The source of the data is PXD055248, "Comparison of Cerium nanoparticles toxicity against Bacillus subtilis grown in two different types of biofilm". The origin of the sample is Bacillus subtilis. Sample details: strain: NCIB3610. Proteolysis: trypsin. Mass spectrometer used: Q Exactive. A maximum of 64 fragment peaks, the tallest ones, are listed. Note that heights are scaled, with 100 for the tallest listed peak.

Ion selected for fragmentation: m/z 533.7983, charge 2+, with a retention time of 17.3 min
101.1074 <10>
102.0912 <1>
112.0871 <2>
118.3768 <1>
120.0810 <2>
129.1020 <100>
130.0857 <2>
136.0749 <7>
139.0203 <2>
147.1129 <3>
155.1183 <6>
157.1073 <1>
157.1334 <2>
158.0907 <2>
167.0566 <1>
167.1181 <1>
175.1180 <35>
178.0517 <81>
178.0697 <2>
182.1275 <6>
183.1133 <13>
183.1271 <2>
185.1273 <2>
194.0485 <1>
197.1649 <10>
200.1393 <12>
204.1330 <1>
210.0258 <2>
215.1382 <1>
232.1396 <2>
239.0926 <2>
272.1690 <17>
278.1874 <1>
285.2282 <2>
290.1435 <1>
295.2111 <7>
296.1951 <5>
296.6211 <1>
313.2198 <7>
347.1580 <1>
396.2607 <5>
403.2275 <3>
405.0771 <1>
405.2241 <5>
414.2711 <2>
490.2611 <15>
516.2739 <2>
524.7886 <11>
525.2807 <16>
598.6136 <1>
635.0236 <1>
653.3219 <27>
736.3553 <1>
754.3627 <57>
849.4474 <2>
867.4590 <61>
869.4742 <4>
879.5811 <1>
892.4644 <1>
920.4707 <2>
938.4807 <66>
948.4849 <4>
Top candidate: KALTYSLDR, probability 0.99
Modifications: none
Formula: C47H79N13O15
Monoisotopic mass: 1065.5819 Da
Mass error: +0.2 ppm
Intensity explained: 59%
Protein's organism: Bacillus subtilis
Stretches of unproven order: none
Peak assignments: 101.11: a1, 112.09: immonium R-NH3, 136.07: immonium Y, 157.11: y1-H2O, 157.13: int(AL-CO), 158.09: y1-NH3, 175.12: y1, 182.13: b2-H2O, 183.11: b2-NH3, 185.13: int(AL), 200.14: b2, 215.14: int(LT), 285.23: a3, 290.14: y2, 295.21: b3-H2O, 296.20: b3-NH3, 313.22: b3, 396.26: b4-H2O, 403.23: y3, 414.27: b4, 490.26: y4, 524.79: p-H2O++, 525.28: p-NH3++, 653.32: y5, 736.36: y6-H2O, 754.36: y6, 849.45: y7-H2O, 867.46: y7, 892.46: b8, 920.47: y8-H2O, 938.48: y8